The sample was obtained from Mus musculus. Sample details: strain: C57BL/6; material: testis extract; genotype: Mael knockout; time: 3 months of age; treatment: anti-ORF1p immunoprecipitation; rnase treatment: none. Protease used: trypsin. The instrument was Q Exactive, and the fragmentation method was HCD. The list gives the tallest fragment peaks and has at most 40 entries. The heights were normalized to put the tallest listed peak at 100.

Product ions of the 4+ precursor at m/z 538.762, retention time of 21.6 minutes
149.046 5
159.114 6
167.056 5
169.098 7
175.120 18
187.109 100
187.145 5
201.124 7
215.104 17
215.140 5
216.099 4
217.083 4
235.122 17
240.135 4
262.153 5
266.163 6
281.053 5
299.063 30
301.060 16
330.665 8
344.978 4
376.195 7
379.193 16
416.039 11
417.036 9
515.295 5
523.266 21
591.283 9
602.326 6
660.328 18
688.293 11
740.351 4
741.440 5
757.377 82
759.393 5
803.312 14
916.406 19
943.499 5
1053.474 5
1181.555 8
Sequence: DVLDEESRADHKPHFNSR
Est. probability: 0.90
Modifications: none
Calculated mass: 2151.0093 Da
Species: Mus musculus
Neutral mass: 2151.019 Da
Residues the ladder does not order: D1-V2, L3-K12
Assignments: y_1 at 175.120, y_2 at 262.153, y_3 at 376.195, y_4 at 523.266, y_5 at 660.328, y_5 2+ at 330.665, y_6 at 757.377, y_6 2+ at 379.193, b_2 at 215.104, y_6-NH3 at 740.351, a_2 at 187.109, int(ES) at 217.083, int(PH) at 235.122, int(HK) at 266.163